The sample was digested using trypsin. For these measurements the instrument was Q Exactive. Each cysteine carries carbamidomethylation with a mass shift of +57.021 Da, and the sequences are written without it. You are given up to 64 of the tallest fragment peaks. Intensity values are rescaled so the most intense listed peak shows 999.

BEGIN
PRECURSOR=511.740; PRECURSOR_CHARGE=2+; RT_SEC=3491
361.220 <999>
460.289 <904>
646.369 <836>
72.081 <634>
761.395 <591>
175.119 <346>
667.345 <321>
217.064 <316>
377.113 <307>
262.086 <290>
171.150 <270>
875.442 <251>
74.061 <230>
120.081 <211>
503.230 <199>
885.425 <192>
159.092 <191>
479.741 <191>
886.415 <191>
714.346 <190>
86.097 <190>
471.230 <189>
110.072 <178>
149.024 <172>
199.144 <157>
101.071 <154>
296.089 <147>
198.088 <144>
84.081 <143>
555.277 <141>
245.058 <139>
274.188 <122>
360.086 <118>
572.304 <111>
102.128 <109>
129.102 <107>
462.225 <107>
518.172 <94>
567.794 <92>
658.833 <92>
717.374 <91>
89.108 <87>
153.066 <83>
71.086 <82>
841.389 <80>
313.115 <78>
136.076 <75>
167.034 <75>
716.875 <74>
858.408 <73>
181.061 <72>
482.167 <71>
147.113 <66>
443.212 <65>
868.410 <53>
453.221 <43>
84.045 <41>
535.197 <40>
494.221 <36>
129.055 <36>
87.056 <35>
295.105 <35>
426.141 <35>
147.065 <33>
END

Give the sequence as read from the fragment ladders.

In neutral form, the 2+ precursor at m/z 511.740 has a mass of 1021.465 Da.

y ladder as read from the C-terminus, with water plus a proton (19.018) as the base:
y1 175.119: +156.101 = R
y2 274.188: +99.069 = V
y3 361.220: +87.032 = S
y4 460.289: +99.069 = V
y5 646.369: +186.080 = W
y6 761.395: +115.026 = D
y7 875.442: +114.047 = N
The whole peptide (MH+) lies 147.03 above the last y ion, matching M(+15.99)

b series | from N-terminus | start H+ (1.007):
b2 262.086: +261.079 = tentatively C(+57.02) + T, or M(+15.99) + N, order unknown
b3 377.113: +115.027 = D

M[Oxidation]NDWVSVR, calculated mass 1021.465 Da, is the peptide that was matched.

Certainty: 0.99
Fragment annotation: 72.081 is V immonium | 87.056 is N immonium | 159.092 is W immonium | 175.119 is y1 | 198.088 is b2-CH4SO | 245.058 is b2-NH3 | 262.086 is b2 | 274.188 is y2 | 313.115 is b3-CH4SO | 360.086 is b3-NH3 | 361.220 is y3 | 377.113 is b3 | 460.289 is y4 | 479.741 is precursor-CH4SO++ | 503.230 is precursor-NH3++ | 646.369 is y5 | 761.395 is y6 | 858.408 is y7-NH3 | 875.442 is y7